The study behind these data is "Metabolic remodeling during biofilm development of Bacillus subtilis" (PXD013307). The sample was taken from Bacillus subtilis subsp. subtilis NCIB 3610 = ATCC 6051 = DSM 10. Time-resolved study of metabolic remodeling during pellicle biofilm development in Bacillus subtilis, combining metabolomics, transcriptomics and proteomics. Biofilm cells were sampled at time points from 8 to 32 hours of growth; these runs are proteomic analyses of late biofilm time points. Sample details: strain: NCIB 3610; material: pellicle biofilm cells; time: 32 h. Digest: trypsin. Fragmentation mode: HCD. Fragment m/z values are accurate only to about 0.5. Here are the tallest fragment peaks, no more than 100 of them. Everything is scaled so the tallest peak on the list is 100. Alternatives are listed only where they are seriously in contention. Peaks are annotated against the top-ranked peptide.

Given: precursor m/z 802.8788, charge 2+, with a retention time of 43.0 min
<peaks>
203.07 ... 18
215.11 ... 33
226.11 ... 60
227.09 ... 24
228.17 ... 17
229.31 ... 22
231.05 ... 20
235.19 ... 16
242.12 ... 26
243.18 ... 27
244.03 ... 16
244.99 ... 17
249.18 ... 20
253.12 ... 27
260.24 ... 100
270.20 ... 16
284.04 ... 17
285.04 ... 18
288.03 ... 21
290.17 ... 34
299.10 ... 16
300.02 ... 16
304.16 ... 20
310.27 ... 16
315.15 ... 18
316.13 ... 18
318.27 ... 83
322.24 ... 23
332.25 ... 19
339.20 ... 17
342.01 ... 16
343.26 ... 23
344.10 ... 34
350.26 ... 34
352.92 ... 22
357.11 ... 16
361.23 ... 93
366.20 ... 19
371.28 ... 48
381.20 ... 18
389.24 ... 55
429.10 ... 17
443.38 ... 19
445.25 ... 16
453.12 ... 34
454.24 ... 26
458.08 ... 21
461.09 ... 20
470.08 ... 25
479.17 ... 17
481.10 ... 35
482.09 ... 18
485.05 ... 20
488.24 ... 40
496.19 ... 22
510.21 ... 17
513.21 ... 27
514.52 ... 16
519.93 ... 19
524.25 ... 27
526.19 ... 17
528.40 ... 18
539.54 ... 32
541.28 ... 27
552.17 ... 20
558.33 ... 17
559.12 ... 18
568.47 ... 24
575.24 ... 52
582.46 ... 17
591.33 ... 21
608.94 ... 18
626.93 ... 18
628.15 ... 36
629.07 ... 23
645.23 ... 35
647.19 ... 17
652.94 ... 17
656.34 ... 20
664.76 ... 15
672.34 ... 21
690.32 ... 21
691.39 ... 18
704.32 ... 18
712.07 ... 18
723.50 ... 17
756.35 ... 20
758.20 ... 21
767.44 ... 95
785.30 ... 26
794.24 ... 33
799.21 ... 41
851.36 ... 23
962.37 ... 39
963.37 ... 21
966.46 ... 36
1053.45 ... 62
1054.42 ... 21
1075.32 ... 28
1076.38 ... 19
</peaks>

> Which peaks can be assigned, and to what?
b3 at 226.11 | y2-17 at 243.18 | y2 at 260.24 | y3 or b4 at 389.24 | y4 at 488.24 | a5 at 524.25 | b5 at 552.17 | y5-17 at 558.33 | y5 at 575.24 | y13(2+) at 767.44 | parent-18(2+) at 794.24 | y7 at 851.36 | y8 at 966.46 | y9 at 1053.45 | y9 M+1 at 1054.42

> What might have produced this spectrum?
#1 APGYYSDEFSVELK	0.99